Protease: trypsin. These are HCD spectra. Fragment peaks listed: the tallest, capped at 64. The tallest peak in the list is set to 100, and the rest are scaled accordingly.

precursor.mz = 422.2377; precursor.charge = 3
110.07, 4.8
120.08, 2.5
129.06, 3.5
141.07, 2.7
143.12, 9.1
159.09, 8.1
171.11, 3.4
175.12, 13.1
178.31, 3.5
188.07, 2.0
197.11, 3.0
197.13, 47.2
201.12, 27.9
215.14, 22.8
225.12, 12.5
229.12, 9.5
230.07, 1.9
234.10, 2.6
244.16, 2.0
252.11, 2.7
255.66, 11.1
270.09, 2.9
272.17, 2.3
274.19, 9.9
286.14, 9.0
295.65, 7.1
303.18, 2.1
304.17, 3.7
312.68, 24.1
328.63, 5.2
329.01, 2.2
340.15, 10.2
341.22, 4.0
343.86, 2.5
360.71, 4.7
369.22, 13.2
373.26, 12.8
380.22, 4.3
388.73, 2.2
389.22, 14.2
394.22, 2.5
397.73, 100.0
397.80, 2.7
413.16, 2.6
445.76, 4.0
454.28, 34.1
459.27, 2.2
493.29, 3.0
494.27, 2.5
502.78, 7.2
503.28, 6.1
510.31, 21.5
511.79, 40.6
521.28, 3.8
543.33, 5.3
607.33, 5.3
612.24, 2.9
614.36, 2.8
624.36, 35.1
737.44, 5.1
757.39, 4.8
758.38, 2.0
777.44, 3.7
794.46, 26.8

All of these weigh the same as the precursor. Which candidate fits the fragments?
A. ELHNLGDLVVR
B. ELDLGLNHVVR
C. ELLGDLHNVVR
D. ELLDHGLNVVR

Select B (ELDLGLNHVVR). b and y ions with a match: 5 for A, 13 for B, 8 for C and 6 for D.

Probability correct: 99%
Peaks accounted for:
H immonium: 110.07
internal-LG-CO: 143.12
internal-LG: 171.11
y1: 175.12
internal-LD-CO: 201.12
a2: 215.14
b2-H2O: 225.12
internal-LD: 229.12
internal-NH: 252.11
y4++: 255.66
y2: 274.19
internal-DLG: 286.14
y8+++: 303.18
y5-NH3++: 304.17
y5++: 312.68
b3-H2O: 340.15
y6-NH3++: 360.71
y6++: 369.22
y3: 373.26
y7-NH3++: 389.22
y7++: 397.73
y8-NH3++: 445.76
y8++: 454.28
y4-NH3: 493.29
y9-H2O++: 502.78
y9-NH3++: 503.28
y4: 510.31
y9++: 511.79
y5-NH3: 607.33
y5: 624.36
y6: 737.44
y7-NH3: 777.44
y7: 794.46